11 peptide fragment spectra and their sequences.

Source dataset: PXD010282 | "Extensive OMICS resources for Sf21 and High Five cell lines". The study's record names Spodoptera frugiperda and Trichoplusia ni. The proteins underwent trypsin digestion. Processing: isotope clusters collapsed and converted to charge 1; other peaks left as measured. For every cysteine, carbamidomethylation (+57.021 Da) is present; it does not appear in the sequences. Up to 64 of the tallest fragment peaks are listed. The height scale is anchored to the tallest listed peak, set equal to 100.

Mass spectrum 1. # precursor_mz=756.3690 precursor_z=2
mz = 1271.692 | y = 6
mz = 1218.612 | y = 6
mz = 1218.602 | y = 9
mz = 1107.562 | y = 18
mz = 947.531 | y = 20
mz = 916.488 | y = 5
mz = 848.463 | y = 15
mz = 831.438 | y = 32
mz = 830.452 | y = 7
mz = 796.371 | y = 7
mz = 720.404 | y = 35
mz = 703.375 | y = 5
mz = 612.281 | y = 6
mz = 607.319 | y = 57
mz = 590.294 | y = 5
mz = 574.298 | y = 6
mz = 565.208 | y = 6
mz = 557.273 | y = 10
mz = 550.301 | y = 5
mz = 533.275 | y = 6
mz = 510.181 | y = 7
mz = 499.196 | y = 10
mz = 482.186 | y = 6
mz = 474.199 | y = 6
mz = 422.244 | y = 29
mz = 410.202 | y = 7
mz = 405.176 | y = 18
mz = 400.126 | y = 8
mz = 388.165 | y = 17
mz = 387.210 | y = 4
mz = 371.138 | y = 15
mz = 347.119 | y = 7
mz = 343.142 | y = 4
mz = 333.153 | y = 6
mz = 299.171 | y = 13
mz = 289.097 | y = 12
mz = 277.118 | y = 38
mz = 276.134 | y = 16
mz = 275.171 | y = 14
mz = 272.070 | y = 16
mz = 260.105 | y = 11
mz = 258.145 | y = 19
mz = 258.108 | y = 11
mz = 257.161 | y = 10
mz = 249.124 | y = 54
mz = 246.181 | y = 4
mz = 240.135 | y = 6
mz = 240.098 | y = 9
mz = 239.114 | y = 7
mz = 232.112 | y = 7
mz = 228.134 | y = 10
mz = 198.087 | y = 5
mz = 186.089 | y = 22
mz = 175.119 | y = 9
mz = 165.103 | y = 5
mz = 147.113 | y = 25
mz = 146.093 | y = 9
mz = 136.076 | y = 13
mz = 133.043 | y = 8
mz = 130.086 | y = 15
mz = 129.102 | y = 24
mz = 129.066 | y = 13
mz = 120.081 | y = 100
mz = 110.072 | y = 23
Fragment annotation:
mz,ion
120.08,immonium F
129.10,y1-H2O
130.09,y1-NH3
133.04,immonium C(cam)
147.11,y1
186.09,internal-GQ
228.13,internal-VQ
232.11,internal-CV-CO
240.10,internal-EQ-H2O
249.12,a2
257.16,y2-H2O
258.11,internal-EQ
258.15,y2-NH3
260.11,internal-CV
275.17,y2
276.13,internal-QF
277.12,b2
289.10,internal-QC
299.17,internal-QLG
333.15,internal-GQF
388.17,internal-QCV
405.18,b3
422.24,y3
533.28,y4-NH3
550.30,y4
565.21,b4
590.29,y5-NH3
607.32,y5
703.38,y6-NH3
720.40,y6
831.44,y7-NH3
848.46,y7
947.53,y8
1107.56,y9
1218.60,y10-NH3
Sequences that fit:
#1 FEQCVQLGQFQK, probability 99%
Precursor error: -0.3 ppm

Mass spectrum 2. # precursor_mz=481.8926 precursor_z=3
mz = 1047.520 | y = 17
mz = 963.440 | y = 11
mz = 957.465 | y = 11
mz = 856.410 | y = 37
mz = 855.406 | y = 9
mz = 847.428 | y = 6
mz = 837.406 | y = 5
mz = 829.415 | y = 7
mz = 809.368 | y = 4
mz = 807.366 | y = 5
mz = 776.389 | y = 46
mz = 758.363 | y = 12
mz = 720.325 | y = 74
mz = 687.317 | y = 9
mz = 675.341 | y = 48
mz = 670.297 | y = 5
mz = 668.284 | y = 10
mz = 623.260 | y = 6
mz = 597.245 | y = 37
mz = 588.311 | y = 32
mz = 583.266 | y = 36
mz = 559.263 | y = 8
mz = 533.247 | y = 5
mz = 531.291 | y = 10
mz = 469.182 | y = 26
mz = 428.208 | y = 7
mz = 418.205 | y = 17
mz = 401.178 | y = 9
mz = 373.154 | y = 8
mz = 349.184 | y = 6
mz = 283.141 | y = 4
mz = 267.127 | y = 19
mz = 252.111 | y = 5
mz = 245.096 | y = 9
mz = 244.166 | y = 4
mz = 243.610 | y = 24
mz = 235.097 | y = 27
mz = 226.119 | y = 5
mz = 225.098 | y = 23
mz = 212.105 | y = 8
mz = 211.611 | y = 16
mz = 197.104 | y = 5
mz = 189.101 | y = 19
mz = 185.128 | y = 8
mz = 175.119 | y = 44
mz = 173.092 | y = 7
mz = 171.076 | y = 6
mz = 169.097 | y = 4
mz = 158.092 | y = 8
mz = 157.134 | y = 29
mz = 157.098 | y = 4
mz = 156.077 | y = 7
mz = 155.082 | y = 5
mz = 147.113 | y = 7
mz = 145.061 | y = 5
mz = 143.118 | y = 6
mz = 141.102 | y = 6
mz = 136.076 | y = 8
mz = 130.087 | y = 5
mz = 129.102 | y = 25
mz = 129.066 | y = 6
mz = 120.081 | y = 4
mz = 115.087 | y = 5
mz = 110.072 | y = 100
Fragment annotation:
mz,ion
110.07,immonium H
145.06,internal-SG
155.08,internal-AT-H2O
158.09,y1-NH3
173.09,internal-AT
175.12,y1
197.10,a2
225.10,b2
235.10,b4++
245.10,internal-PM[Oxidation]
373.15,internal-PM[Oxidation]Q
401.18,y3-NH3
418.21,y3
469.18,b4
531.29,y4
533.25,b5-CH4SO
588.31,y5
597.25,b5
668.28,b6
675.34,y6
776.39,y7
829.42,y8-H2O
847.43,y8
Sequences that fit:
#1 HSPM[Oxidation]QATSGINER, probability 99%
Precursor error: -0.9 ppm

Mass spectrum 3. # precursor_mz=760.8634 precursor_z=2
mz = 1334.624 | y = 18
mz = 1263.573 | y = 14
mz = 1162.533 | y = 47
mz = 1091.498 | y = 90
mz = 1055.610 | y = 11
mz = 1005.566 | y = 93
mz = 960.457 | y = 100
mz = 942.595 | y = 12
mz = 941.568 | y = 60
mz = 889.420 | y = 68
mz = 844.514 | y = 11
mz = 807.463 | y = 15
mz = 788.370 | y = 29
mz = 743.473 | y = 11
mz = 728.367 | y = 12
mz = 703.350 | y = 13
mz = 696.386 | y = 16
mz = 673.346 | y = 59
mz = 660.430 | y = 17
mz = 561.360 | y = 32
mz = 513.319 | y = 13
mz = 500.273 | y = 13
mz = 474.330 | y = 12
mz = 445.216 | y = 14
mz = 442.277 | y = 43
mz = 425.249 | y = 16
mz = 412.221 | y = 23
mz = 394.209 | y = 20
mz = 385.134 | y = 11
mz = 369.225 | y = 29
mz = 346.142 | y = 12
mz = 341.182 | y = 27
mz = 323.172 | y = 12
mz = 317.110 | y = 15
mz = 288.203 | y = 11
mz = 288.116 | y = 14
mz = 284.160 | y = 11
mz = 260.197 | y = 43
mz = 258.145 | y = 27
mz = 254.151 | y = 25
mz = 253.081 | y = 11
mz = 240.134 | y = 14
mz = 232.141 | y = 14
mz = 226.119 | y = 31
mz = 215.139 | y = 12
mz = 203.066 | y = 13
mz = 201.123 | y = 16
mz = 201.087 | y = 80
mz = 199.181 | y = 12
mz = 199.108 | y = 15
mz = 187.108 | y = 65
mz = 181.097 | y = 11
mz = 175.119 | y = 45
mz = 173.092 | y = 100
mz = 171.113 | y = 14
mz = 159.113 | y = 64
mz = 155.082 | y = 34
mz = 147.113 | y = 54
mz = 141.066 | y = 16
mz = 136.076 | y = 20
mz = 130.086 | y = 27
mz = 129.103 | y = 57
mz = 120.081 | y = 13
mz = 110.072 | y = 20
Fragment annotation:
mz,ion
155.08,internal-AT-H2O
159.11,a2
171.11,internal-VA
173.09,internal-AT
175.12,y1
187.11,b2
232.14,y2
240.13,b3-H2O
258.15,b3
341.18,b4-H2O
412.22,b5-H2O
425.25,y4-NH3
442.28,y4
445.22,y8++
513.32,y5
673.35,y6
788.37,y7
889.42,y8
960.46,y9
1091.50,y10
1162.53,y11
1263.57,y12
1334.62,y13
Sequences that fit:
#1 SVATAMATDCAPLGR, probability 99%
Precursor error: -0.0 ppm

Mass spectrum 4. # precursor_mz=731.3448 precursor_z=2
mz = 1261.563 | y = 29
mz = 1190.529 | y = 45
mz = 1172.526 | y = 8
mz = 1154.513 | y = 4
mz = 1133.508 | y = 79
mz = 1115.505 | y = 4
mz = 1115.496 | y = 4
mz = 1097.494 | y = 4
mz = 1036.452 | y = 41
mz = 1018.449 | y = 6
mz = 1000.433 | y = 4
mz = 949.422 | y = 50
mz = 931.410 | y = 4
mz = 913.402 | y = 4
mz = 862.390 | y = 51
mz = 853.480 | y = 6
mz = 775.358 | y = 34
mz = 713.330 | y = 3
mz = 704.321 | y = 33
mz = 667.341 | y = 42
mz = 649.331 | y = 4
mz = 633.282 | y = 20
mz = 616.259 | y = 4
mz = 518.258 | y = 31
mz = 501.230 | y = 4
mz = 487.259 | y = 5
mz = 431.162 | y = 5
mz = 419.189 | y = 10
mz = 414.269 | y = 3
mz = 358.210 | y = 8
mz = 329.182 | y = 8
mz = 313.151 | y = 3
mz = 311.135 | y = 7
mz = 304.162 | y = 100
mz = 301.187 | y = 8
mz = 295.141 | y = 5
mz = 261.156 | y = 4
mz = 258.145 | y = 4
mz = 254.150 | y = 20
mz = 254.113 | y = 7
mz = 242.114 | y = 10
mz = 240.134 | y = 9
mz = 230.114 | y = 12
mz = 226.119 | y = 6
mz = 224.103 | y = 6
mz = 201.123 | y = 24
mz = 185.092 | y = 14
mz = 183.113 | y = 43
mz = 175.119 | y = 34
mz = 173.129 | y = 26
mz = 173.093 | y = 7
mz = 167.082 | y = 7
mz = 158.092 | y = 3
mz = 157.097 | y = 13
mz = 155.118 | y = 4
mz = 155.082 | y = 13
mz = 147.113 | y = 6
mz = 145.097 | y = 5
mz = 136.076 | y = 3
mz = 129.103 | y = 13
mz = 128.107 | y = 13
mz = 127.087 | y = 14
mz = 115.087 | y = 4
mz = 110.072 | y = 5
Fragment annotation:
mz,ion
127.09,internal-GP-CO
145.10,internal-TA-CO
155.08,internal-GP
157.10,internal-PS-CO
158.09,y1-NH3
167.08,internal-PS-H2O
173.09,internal-TA
173.13,a2
175.12,y1
183.11,b2-H2O
185.09,internal-PS
201.12,b2
224.10,internal-GPS-H2O
226.12,internal-AGP
230.11,internal-TAG
242.11,internal-GPS
254.15,b3-H2O
301.19,a4
304.16,y2
313.15,internal-AGPS
329.18,b4
419.19,y3
501.23,y4-NH3
518.26,y4
616.26,y5-NH3
633.28,y5
704.32,y6
775.36,y7
862.39,y8
931.41,y9-H2O
949.42,y9
1018.45,y10-H2O
1036.45,y10
1115.50,y11-H2O
1133.51,y11
1172.53,y12-H2O
1190.53,y12
1261.56,y13
Sequences that fit:
#1 VTAGPSSSAADVDER, probability 99%
Precursor error: +0.5 ppm

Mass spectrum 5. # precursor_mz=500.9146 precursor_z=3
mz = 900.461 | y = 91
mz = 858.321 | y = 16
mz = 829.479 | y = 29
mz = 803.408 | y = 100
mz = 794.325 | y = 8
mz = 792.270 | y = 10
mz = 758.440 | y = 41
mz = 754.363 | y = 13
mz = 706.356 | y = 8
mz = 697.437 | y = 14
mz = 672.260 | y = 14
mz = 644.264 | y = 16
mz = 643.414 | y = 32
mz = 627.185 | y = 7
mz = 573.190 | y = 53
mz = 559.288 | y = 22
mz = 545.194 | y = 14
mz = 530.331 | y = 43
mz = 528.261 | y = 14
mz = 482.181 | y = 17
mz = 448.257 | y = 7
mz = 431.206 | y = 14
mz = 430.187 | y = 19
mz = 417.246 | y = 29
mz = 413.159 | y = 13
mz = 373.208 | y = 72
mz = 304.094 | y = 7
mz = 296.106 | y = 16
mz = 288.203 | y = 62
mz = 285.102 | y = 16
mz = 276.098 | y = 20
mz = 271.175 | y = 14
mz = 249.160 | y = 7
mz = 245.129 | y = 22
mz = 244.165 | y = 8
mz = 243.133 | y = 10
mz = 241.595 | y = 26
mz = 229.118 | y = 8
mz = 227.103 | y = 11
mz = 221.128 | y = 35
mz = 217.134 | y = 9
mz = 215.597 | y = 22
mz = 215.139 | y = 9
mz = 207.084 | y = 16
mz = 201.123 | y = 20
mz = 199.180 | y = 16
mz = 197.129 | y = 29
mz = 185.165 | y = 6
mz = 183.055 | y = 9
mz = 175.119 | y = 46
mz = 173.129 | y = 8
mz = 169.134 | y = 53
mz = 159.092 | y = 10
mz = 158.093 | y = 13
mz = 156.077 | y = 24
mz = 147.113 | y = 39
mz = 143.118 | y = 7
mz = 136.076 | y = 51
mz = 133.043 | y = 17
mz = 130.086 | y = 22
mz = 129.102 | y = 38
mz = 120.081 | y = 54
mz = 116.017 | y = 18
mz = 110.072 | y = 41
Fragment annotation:
mz,ion
110.07,immonium H
133.04,immonium C(cam)
158.09,y1-NH3
175.12,y1
207.08,b3++
271.18,y2-NH3
285.10,b2
288.20,y2
413.16,b3
417.25,y3
530.33,y4
545.19,a4
573.19,b4
643.41,y5
644.26,a5
672.26,b5
758.44,y6
794.33,b7-CH4SO
829.48,y7
858.32,b7
Sequences that fit:
#1 HM[Oxidation]QCVADLLELR, probability 99%
Precursor error: -0.3 ppm

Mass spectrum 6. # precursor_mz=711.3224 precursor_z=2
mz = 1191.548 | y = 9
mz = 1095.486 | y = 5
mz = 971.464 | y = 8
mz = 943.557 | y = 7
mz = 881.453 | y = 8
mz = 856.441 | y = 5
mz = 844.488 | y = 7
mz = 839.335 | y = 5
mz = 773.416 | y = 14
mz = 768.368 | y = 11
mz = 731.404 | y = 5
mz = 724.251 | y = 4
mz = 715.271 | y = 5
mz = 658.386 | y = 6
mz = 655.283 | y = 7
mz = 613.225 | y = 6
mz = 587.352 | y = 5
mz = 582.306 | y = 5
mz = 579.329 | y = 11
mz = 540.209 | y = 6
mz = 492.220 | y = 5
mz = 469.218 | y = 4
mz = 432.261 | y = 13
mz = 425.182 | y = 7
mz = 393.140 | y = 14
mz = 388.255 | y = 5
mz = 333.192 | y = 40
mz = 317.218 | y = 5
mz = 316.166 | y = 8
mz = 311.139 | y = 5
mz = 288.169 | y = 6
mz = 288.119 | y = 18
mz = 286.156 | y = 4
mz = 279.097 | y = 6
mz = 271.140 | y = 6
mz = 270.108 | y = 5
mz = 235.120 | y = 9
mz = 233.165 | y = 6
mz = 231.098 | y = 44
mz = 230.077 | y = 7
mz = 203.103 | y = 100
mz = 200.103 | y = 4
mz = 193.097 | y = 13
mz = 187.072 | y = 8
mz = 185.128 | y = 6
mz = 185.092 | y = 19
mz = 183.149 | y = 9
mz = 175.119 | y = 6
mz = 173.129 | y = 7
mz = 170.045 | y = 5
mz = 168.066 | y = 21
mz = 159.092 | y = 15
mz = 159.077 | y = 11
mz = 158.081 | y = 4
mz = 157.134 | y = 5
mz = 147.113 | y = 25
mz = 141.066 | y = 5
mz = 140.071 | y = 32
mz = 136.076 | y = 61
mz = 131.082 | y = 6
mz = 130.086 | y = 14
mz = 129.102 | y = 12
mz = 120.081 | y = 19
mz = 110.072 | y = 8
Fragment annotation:
mz,ion
120.08,immonium F
129.10,y1-H2O
130.09,y1-NH3
136.08,immonium Y
147.11,y1
159.08,internal-EG-CO
159.09,immonium W
187.07,internal-EG
203.10,a2
230.08,internal-DN
231.10,b2
270.11,b3-H2O
279.10,internal-YD
286.16,internal-VW
288.12,b3
311.14,internal-YF
316.17,y2-NH3
333.19,y2
393.14,internal-YDN
425.18,internal-NYF
432.26,y3
540.21,internal-DNYF
579.33,y4
856.44,y6
971.46,y7
1191.55,y9
Sequences that fit:
#1 TEGYDNYFVWK, probability 99%
Precursor error: +0.2 ppm

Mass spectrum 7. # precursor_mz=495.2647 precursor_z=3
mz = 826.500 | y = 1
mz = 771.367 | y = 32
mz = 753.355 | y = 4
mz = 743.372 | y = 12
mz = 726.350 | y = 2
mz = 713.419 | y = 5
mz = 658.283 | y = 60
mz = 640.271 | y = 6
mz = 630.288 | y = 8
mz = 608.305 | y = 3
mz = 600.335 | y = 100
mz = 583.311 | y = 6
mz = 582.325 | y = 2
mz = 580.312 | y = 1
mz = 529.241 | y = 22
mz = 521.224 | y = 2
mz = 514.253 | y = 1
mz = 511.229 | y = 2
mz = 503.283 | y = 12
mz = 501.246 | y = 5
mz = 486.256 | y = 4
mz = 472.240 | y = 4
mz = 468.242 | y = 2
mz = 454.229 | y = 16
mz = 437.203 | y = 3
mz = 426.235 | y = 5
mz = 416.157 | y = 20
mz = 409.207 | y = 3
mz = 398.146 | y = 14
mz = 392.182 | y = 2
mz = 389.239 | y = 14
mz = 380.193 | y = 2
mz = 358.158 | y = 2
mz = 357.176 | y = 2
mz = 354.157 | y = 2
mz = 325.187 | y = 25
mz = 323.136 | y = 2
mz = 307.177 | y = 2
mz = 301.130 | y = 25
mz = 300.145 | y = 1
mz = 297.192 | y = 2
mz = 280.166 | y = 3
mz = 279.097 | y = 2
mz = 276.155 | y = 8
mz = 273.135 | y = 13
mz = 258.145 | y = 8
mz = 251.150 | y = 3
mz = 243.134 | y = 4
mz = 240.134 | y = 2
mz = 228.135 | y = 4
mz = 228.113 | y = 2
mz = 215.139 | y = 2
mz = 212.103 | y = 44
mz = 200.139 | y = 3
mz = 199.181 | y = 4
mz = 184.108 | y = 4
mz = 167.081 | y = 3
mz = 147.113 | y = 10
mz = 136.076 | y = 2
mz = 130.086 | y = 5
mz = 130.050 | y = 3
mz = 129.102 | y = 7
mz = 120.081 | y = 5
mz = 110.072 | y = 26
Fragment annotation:
mz,ion
110.07,immonium H
129.10,y1-H2O
130.09,y1-NH3
136.08,immonium Y
147.11,y1
184.11,internal-PN-CO
200.14,internal-NL-CO
212.10,internal-PN
215.14,internal-LE-CO
228.14,internal-NL
243.13,internal-LE
258.15,y2-H2O
273.14,a2
276.16,y2
279.10,internal-YD
301.13,b2
325.19,internal-IPN
357.18,internal-NLE
358.16,internal-DLE
389.24,y3
392.18,internal-YDL
398.15,b3-H2O
416.16,b3
454.23,internal-PNLE
486.26,y4-NH3
501.25,a4
503.28,y4
511.23,b4-H2O
521.22,internal-YDLE
529.24,b4
582.33,y5-H2O
583.31,y5-NH3
600.34,y5
630.29,a5
640.27,b5-H2O
658.28,b5
713.42,y6
743.37,a6
753.36,b6-H2O
771.37,b6
826.50,y7
Sequences that fit:
#1 HYDLELIPNLEK, probability 99%
Precursor error: +0.3 ppm

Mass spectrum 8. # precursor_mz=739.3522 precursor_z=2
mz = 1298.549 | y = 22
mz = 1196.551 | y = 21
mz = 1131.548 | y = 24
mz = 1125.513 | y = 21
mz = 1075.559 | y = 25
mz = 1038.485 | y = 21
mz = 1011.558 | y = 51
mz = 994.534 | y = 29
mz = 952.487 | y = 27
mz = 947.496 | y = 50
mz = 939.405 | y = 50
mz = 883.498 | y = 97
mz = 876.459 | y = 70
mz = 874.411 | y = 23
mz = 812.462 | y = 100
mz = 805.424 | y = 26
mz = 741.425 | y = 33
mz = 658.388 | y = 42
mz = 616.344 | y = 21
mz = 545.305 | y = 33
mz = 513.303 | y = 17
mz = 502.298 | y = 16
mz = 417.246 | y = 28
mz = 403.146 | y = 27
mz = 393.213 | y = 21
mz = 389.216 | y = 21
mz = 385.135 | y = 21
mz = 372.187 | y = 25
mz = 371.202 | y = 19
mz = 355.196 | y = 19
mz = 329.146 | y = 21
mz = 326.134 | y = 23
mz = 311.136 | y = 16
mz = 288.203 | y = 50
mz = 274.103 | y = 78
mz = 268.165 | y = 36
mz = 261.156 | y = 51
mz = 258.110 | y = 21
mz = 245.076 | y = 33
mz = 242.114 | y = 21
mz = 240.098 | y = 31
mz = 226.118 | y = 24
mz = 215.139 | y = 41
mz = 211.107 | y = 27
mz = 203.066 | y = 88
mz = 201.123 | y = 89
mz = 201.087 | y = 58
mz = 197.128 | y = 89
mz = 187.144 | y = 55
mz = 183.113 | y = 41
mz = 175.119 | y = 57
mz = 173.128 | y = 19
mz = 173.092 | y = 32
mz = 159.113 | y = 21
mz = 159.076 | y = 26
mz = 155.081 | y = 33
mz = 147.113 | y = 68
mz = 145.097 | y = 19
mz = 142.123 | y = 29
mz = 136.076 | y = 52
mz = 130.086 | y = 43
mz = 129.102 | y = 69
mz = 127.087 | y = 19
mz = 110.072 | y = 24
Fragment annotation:
mz,ion
175.12,y1
203.07,b2
274.10,b3
288.20,y2
311.14,internal-AEQ-H2O
329.15,internal-AEQ
385.14,b4-H2O
403.15,b4
417.25,y3
545.31,y4
658.39,y5
741.43,y6-CH4SO
805.42,y6
812.46,y7-CH4SO
876.46,y7
883.50,y8-CH4SO
947.50,y8
1011.56,y9-CH4SO
1075.56,y9
Sequences that fit:
#1 SDAEQAAM[Oxidation]LQELR, probability 99%
Precursor error: +1.3 ppm

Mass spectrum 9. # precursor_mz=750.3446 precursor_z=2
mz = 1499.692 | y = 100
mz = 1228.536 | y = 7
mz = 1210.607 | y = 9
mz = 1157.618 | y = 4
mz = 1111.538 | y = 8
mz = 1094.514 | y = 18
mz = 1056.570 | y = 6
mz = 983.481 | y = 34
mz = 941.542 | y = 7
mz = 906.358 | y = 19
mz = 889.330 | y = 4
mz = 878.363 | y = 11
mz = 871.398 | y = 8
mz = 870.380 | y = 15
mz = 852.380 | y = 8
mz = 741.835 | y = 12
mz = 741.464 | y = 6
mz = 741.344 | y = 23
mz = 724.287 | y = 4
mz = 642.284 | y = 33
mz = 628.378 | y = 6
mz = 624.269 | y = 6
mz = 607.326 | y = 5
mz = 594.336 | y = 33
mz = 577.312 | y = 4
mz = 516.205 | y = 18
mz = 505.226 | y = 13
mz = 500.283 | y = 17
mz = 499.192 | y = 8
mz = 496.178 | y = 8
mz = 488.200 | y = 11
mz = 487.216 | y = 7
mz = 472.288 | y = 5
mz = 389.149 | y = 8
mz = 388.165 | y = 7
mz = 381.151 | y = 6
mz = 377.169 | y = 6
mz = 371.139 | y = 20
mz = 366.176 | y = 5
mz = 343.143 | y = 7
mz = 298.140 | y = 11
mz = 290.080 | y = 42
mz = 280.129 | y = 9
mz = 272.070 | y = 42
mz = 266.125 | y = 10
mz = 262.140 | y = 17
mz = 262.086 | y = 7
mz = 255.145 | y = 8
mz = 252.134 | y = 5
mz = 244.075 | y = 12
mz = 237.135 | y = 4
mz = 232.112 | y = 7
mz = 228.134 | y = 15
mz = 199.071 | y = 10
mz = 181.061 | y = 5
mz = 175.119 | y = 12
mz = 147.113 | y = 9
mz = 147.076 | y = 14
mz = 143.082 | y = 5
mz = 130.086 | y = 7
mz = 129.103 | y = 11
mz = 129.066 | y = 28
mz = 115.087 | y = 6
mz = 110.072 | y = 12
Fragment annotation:
mz,ion
110.07,immonium H
129.10,y1-H2O
130.09,y1-NH3
147.11,y1
228.13,internal-VQ
237.14,internal-VH
262.09,a2
262.14,y2
266.13,internal-HQ
272.07,b2-H2O
290.08,b2
366.18,internal-EVH
371.14,b3-H2O
377.17,y3
381.15,internal-HQD
388.17,internal-CVQ
389.15,b3
487.22,y4-H2O
488.20,y4-NH3
496.18,internal-HQDD
499.19,b4-H2O
505.23,y4
624.27,y5-H2O
642.28,y5
741.84,p-NH3++
852.38,y7-H2O
983.48,y8
1094.51,y9-NH3
1111.54,y9
1210.61,y10
Sequences that fit:
#1 ECVQIEVHQDDK, probability 99%
Precursor error: +1.6 ppm

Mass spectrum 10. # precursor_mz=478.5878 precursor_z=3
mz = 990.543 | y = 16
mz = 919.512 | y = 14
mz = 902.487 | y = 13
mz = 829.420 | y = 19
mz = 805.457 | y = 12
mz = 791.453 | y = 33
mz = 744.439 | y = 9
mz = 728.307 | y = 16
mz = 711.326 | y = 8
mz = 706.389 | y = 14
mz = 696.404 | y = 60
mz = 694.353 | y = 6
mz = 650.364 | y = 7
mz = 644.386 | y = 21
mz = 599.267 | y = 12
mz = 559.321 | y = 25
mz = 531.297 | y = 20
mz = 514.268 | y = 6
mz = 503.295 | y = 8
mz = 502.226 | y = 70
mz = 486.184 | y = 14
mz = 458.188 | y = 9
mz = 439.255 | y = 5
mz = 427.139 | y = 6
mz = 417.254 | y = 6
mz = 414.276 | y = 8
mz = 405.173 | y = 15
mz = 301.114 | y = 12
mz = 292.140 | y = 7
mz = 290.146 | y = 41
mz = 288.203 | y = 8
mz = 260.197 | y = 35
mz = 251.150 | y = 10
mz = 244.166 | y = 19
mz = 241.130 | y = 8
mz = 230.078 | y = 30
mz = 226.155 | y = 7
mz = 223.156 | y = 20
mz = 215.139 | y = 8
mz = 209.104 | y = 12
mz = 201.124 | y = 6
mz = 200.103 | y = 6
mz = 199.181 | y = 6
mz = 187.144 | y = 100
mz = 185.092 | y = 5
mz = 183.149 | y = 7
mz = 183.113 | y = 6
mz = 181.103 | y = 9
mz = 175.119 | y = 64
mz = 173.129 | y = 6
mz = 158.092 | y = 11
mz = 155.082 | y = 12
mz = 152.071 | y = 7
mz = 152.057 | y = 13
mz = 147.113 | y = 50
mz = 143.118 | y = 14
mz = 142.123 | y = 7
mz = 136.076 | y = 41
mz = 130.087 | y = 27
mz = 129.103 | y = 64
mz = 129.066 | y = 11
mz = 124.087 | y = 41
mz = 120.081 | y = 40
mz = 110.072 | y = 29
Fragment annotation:
mz,ion
120.08,immonium F
158.09,y1-NH3
175.12,y1
187.14,a2
215.14,b2
301.11,internal-DNA
417.25,y3
514.27,y4-NH3
531.30,y4
644.39,y5
791.45,y6
902.49,y7-NH3
919.51,y7
990.54,y8
Sequences that fit:
#1 TIDNAQFLNNKR, probability 99%
Precursor error: -0.5 ppm

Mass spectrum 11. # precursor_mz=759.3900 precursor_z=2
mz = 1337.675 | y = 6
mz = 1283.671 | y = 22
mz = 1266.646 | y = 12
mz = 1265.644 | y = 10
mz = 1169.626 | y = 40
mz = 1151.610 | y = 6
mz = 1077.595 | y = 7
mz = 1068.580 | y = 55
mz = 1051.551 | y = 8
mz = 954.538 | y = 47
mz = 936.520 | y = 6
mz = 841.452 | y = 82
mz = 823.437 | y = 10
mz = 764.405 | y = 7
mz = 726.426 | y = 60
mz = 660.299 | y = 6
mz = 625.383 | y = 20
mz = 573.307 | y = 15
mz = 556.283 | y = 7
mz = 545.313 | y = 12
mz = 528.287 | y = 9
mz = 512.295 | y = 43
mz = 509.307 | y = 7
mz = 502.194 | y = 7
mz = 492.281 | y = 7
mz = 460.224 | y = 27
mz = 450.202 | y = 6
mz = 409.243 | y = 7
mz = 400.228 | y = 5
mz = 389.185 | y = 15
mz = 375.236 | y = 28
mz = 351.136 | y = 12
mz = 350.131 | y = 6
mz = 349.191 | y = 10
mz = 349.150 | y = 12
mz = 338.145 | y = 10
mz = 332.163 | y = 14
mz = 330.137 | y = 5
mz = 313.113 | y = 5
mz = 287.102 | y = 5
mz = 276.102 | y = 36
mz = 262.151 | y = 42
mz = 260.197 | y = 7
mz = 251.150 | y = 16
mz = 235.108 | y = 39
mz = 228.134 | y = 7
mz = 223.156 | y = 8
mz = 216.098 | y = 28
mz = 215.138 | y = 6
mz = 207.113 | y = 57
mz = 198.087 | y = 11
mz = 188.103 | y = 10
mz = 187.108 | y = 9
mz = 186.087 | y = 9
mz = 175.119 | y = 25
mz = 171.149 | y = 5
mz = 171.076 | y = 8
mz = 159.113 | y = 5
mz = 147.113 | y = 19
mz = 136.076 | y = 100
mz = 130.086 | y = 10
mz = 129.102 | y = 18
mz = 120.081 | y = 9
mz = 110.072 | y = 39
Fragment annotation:
mz,ion
110.07,immonium H
136.08,immonium Y
175.12,y1
186.09,internal-AN
188.10,internal-NT-CO
198.09,internal-NT-H2O
207.11,a2
215.14,internal-TL
216.10,internal-NT
223.16,internal-LH-CO
228.13,internal-NL
235.11,b2
251.15,internal-LH
262.15,y2
349.15,b3
375.24,y3
450.20,b4
512.30,y4
625.38,y5
660.30,b6-NH3
726.43,y6
823.44,y7-H2O
841.45,y7
936.52,y8-H2O
954.54,y8
1051.55,y9-NH3
1068.58,y9
1151.61,y10-H2O
1169.63,y10
1266.65,y11-NH3
1283.67,y11
1337.68,y12-NH3
Sequences that fit:
#1 YANTNLDTLHISR, probability 99%
Precursor error: +1.3 ppm